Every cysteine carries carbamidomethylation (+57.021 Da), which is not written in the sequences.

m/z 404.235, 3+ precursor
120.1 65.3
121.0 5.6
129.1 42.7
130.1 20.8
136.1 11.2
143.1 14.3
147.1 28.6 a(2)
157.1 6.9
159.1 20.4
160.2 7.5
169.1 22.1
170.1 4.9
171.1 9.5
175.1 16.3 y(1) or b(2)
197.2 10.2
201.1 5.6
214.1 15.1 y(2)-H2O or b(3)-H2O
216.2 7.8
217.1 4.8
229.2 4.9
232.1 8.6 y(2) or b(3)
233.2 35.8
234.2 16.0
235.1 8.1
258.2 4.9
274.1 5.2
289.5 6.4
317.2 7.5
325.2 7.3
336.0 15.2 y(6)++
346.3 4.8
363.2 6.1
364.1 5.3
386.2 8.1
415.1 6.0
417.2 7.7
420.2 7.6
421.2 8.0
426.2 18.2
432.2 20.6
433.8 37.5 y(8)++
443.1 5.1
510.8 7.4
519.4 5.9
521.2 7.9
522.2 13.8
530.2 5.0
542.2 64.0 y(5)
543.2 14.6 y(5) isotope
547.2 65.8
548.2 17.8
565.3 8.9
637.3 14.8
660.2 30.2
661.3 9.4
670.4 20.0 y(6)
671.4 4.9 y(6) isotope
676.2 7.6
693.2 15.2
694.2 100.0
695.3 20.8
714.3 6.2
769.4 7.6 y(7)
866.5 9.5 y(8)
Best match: SSGIPVKPVNGR
Certainty: firm, 99%
Alternatives: none
Modifications: none; Formula: C52H91N17O16; Explained intensity: 23%; Protein match: Neuron navigator 1 (NAV1, Q8NEY1); Order taken from the database: S1-I4, P8-R12

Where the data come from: Species listed for the study: Homo sapiens and Human coronavirus OC43. The study maps the subcellular location of human proteins by immuno-capture of organelles and subcellular structures from HEK293 cells carrying CRISPR-introduced endogenous tags, followed by mass spectrometry. It also profiles how protein localization changes after infection with coronavirus OC43. A centrifugation-based nuclear/organelle/cytosol fractionation complements the immunoprecipitations. Sample details: strain: HEK293; material: cells. The protein sample was treated with trypsin for digestion. Run on Orbitrap Fusion Lumos, fragmented with HCD. Expect fragment mass errors of up to 0.5 m/z.